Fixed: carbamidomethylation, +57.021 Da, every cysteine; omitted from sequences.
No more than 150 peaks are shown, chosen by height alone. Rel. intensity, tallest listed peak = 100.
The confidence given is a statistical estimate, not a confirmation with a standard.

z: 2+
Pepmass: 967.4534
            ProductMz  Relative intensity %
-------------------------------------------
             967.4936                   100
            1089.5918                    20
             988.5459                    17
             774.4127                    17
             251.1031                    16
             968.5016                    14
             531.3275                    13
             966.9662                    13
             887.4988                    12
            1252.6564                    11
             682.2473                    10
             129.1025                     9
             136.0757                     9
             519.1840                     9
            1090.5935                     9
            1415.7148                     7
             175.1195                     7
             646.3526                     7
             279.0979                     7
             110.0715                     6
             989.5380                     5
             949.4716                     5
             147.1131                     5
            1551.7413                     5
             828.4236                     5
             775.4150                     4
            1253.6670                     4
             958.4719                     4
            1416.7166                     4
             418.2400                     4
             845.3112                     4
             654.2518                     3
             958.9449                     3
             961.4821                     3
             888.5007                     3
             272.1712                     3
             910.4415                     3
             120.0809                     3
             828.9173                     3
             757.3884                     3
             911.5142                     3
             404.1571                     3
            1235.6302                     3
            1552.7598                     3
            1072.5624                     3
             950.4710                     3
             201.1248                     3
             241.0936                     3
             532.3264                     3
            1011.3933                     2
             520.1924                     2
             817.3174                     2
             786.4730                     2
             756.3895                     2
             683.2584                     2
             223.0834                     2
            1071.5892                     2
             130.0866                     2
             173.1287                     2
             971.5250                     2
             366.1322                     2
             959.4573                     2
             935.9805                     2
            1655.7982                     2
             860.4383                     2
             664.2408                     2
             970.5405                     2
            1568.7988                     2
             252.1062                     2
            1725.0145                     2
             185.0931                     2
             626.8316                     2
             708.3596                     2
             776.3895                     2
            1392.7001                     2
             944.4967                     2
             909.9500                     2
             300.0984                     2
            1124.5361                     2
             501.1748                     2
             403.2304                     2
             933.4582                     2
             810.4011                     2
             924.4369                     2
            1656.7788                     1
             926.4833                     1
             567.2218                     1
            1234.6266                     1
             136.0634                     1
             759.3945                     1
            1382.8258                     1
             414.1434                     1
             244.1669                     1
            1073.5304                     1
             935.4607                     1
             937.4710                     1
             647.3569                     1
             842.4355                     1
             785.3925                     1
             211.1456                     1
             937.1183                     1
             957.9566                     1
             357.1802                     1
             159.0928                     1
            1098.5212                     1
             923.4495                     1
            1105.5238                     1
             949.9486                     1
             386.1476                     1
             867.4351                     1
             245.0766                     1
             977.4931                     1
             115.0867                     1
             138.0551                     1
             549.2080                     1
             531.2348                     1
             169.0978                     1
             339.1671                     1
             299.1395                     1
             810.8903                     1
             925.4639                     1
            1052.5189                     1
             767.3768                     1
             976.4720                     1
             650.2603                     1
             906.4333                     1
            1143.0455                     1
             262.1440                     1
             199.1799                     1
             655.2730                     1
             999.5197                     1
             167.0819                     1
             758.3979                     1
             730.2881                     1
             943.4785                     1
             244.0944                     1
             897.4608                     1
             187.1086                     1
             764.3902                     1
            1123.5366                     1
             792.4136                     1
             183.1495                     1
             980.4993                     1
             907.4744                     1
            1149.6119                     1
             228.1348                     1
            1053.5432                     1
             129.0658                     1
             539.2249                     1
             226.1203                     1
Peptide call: DYSH[Oxidation]YYTTIQDLRDK (confidence 90%)
PTMs: oxidation on H4 | Monoisotopic mass: 1932.8854 Da | Share of listed intensity explained: 48% | Bonds covered: 13 of 14 | From protein: Keratin, type I cytoskeletal 19 (KRT19, P08727) | Position in protein: 126-140 | Species: Homo sapiens | Stretches of unproven order: D1-Y2
Fragment matches: y1 (147.1131); y2 (262.1440); y3 (418.2400); y4 (531.3275); y5 (646.3526); y6 (774.4127); y7 (887.4988); y8 (988.5459); y9 (1089.5918); y10 (1252.6564); y10(2+) (626.8316); y11 (1415.7148); y11(2+) (708.3596); y13 (1655.7982); b2 (279.0979); b3 (366.1322); b4 (519.1840); b5 (682.2473); b6 (845.3112); y1-H2O (129.1025); y1-NH3 (130.0866); y6-NH3 (757.3884); y8-H2O (970.5405); y8-NH3 (971.5250); y9-H2O (1071.5892); y9-NH3 (1072.5624); y10-NH3 (1235.6302); y12-NH3 (1551.7413); b4-H2O (501.1748); b5-H2O (664.2408); a2 (251.1031); a5 (654.2518); a6 (817.3174); precursor-NH3(2+) (958.9449); int. SH[Oxidation]-H2O (223.0834); int. SH[Oxidation] (241.0936); int. QD (244.0944); int. IQD (357.1802); int. YSH[Oxidation]-H2O (386.1476); int. YSH[Oxidation] (404.1571); int. YSH[Oxidation]Y (567.2218); imm. H (110.0715); imm. Y (136.0757); a2 iso1 (252.1062); b4 iso1 (520.1924); y4 iso1 (532.3264); y5 iso1 (647.3569); y6-NH3 iso1 (758.3979); y6 iso1 (775.4150); y7 iso1 (888.5007); y9 iso1 (1090.5935); y10 iso1 (1253.6670); y11 iso1 (1416.7166)

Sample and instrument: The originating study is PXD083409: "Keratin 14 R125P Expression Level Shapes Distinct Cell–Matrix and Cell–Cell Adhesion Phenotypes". Material from Homo sapiens was analysed. The sample: material: integrin adhesion complexes from keratinocytes; time: 72 h culture; extract: DTBP-crosslinked integrin adhesion complex isolation, in-gel trypsin digestion. The proteins underwent trypsin digestion. The mass spectrometer was Q Exactive HF.